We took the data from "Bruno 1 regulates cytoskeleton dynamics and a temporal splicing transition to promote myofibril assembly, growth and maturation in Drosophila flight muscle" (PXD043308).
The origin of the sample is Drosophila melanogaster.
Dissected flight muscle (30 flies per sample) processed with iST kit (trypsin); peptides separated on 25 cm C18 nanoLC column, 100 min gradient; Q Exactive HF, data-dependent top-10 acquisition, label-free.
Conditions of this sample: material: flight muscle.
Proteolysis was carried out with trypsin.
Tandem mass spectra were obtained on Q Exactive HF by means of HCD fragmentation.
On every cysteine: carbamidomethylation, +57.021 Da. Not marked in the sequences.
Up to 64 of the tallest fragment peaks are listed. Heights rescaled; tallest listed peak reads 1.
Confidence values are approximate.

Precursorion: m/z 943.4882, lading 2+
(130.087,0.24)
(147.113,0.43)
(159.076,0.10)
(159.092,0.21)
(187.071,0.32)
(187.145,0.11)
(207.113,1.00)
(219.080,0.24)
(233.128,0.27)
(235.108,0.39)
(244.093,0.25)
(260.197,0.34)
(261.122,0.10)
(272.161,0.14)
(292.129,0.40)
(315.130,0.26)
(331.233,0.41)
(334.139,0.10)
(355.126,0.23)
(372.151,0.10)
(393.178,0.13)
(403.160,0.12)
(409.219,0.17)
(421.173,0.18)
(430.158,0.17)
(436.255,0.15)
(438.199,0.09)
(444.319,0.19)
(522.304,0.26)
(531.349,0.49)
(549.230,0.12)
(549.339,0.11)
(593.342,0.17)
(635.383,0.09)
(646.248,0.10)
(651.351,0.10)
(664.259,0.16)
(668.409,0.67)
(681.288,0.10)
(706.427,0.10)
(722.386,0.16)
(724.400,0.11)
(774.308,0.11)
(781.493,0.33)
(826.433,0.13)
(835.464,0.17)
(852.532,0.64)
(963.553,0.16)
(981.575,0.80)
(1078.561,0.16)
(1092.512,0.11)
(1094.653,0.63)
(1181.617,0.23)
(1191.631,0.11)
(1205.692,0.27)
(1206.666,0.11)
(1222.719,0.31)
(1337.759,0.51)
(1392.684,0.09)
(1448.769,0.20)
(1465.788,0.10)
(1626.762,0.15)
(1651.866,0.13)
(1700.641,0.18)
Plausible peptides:
* SFGEQDQLEALHSLAIK, 99%
Elemental formula: C83H132N22O28; Error: +2.0 ppm; Cleavages seen: 15 of 16; Source protein: GH05406p (mRpS30, Q9VXP3); Position in protein: 329-345; Organism: Drosophila melanogaster; Stretches of unproven order: S1-F2
Peaks accounted for: y1-NH3 = 130.087 | y1 = 147.113 | GE-CO internal = 159.076 | GE internal = 187.071 | a2 = 207.113 | b2 = 235.108 | QD internal = 244.093 | y2 = 260.197 | SLA internal = 272.161 | b3 = 292.129 | GEQ internal = 315.130 | y3 = 331.233 | FGE internal = 334.139 | QDQ internal = 372.151 | a4 = 393.178 | b4-H2O = 403.160 | ALHS internal = 409.219 | b4 = 421.173 | GEQD internal = 430.158 | y4 = 444.319 | y5 = 531.349 | b5 = 549.230 | b6-H2O = 646.248 | b6 = 664.259 | y6 = 668.409 | y13-H2O^2+ = 724.400 | b7-H2O = 774.308 | y7 = 781.493 | y15^2+ = 826.433 | y8 = 852.532 | y9-H2O = 963.553 | y9 = 981.575 | y10 = 1094.653 | y11-NH3 = 1205.692 | y11 = 1222.719 | y12 = 1337.759 | y13-NH3 = 1448.769 | y13 = 1465.788 | b15 = 1626.762 | y15 = 1651.866